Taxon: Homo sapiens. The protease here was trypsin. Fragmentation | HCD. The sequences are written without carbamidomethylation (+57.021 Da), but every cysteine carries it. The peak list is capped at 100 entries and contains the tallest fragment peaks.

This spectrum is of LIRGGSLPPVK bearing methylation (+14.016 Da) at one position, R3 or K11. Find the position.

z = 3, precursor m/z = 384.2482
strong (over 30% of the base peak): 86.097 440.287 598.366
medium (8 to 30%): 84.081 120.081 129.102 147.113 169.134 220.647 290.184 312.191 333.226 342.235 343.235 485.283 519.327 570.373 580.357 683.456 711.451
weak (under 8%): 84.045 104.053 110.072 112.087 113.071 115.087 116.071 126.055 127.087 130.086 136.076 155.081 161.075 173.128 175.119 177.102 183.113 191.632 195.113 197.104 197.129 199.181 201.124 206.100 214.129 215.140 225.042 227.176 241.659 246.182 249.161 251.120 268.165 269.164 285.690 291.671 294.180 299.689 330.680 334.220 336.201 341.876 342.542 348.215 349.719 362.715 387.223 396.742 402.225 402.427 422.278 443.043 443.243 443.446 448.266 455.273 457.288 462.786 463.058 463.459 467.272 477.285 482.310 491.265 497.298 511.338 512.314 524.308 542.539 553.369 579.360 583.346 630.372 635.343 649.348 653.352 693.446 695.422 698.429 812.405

R3 bears the modification, and the peptide is LIR(me)GGSLPPVK. The site that agrees with y3 at 343.235, y4 at 440.287 and b6 at 598.366 is R3 and not K11.

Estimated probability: 99%
Annotation:
84.081: imm. K-NH3
86.097: imm. L/I
129.102: y1-H2O
130.086: y1-NH3
147.113: y1
169.134: int(PV-CO)
173.128: int(SL-CO)
183.113: int(SL-H2O)
195.113: int(PP)
197.129: int(PV)
199.181: a2
201.124: int(SL)
220.647: y4²⁺
227.176: b2
246.182: y2
294.180: int(PPV)
299.689: b6²⁺
312.191: y6-NH3²⁺
343.235: y3
422.278: y4-H2O
440.287: y4
462.786: y9²⁺
511.338: b5
519.327: y10²⁺
553.369: y5
570.373: a6
580.357: b6-H2O
598.366: b6
683.456: a7
693.446: b7-H2O
711.451: b7